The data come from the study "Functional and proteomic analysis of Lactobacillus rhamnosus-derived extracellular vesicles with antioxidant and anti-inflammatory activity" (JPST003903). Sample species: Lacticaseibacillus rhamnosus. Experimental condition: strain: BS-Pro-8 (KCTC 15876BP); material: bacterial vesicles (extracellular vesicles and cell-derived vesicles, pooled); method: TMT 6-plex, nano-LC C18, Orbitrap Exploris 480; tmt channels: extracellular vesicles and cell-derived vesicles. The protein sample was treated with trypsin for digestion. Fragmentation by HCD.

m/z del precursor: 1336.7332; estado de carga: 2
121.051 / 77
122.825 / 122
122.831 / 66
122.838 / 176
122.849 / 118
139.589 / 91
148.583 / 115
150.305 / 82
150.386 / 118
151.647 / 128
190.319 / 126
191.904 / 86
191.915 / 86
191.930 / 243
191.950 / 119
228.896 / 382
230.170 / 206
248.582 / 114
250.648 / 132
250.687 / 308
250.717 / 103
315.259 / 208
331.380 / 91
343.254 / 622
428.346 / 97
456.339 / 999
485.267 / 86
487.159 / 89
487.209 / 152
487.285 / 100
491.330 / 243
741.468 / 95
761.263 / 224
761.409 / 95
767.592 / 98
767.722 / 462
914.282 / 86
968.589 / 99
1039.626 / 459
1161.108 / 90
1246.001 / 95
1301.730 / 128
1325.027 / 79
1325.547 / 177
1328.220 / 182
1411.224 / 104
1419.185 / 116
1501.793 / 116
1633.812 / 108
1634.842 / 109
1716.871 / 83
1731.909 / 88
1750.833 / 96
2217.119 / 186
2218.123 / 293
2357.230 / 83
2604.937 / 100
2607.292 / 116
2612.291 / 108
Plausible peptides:
1) (+229.16)-LIPTSSNTQAEFDAPALLASIQR [90%]
Elemental formula: C115[13C]4H195N30[15N]O38 | Calculated monoisotopic mass: 2671.4384 Da | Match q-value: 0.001 | Neutral mass: 2671.452 Da | Stretches of unproven order: P3-S5, S6-Q9, A10-E11, F12-D13, P15-R23
Labelled peaks: b2 456.339, b1 343.254, y10 1039.626, y21 isotope 2218.123, a1 315.259, whole tag 230.170, y21 2217.119, p-NH3^2 1328.220, y12 1301.730, y14 1501.793, b13 1633.812, y9 968.589, a2 428.346, b5 741.468